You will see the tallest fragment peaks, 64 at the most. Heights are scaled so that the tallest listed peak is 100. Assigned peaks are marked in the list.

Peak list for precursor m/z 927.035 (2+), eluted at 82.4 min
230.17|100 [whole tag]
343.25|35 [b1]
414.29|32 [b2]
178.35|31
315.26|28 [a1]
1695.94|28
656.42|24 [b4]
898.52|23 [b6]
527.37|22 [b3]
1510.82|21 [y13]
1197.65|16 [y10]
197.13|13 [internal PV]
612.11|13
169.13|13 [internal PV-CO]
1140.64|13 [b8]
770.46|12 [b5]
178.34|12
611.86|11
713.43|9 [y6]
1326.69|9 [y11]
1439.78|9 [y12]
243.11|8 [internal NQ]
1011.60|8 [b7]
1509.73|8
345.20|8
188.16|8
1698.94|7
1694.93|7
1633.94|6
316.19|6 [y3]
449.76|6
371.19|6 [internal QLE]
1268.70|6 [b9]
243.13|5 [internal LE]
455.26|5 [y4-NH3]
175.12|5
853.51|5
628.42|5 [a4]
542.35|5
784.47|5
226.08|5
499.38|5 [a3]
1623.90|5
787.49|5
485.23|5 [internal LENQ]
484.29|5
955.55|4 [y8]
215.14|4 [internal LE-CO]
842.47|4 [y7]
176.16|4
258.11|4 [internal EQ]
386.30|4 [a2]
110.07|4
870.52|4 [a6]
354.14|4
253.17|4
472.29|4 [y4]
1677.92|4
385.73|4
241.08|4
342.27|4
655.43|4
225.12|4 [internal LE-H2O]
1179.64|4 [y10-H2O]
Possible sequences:
  (tmt)-IALENQLEQLRPVT | secure, 99%
Molecular formula: C79[13C]4H142N21[15N]O25; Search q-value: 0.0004; Observed mass: 1852.055 Da; Specificity: one end was not made by the enzyme; Order not shown by the fragments: P12-T14

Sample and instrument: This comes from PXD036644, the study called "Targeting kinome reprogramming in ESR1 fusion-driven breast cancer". The study covers Homo sapiens and Mus musculus. Conditions of this sample: material: patient-derived xenograft tumor; clinical group: ER-positive breast cancer; fraction: 05. Cleaved with trypsin. For these measurements the instrument was LTQ Orbitrap and fragmentation was done by HCD.